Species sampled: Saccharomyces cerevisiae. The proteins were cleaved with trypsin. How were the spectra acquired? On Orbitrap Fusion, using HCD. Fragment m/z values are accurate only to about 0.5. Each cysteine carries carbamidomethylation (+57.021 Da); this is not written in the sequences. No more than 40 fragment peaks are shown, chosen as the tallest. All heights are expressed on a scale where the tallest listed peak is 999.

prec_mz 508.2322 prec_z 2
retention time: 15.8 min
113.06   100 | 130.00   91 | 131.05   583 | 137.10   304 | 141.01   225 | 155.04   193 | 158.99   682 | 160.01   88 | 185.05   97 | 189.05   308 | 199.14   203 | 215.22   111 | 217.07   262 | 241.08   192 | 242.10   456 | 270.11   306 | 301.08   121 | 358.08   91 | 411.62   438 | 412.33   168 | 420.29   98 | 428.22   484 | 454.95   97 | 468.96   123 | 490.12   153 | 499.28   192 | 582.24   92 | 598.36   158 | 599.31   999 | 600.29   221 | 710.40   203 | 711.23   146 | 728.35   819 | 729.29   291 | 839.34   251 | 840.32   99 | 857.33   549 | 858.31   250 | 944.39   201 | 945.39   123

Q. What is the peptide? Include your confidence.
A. ASEEGNWSK(+8) [99%]

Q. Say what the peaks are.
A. 155.04: y1 | 242.10: y2 | 428.22: y3 | 599.31: y5 | 728.35: y6 | 857.33: y7 | 944.39: y8 | 137.10: y1-H2O | 582.24: y5-NH3 | 839.34: y7-H2O | 420.29: y7-H2O++ | 141.01: b2-H2O | 270.11: b3-H2O | 131.05: a2 | 499.28: p-H2O++ | 600.29: y5 isotope | 729.29: y6 isotope | 858.31: y7 isotope | 945.39: y8 isotope